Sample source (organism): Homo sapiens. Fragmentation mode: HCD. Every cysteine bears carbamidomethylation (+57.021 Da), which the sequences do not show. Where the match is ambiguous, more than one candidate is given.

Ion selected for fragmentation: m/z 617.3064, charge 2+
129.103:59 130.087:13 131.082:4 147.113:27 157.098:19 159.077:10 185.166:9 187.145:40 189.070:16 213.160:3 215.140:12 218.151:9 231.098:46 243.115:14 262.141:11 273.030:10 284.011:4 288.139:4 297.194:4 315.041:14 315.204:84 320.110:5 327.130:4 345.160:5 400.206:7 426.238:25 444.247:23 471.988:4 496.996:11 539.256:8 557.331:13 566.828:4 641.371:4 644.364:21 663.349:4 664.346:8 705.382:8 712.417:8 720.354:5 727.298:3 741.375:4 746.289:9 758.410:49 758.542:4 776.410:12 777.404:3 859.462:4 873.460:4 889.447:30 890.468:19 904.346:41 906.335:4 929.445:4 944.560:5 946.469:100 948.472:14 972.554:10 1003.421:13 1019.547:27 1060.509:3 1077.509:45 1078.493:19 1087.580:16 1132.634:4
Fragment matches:
y(1) 147.113
y(2) 218.151
y(3) 315.204
y(4) 444.247
y(5) 557.331
y(6) 644.364
y(7) 758.410
y(8) 889.447
y(9) 946.469
y(10) 1077.509
y(10)^2+ 539.256
b(2) 157.098
b(3) 288.139
b(4) 345.160
y(1)-NH3 130.087
y(3)-H2O 297.194
y(4)-H2O 426.238
y(7)-NH3 741.375
y(9)-NH3 929.445
a(2) 129.103
internal MG 189.070
internal MGM 320.110
Sequence: GVMGMNSIEPAK
Probability: 0.99
Modified residues: none
Molecular formula: C51H88N14O17S2
Precursor error: +7.2 ppm
Explained intensity: 55%
Protein match: Solute carrier family 2, facilitated glucose transporter member 14 (SLC2A14, Q8TDB8)
Position in protein: 503-514
Taxon: Homo sapiens
Measured neutral mass: 1232.598 Da
Residues the ladder does not order: G1-V2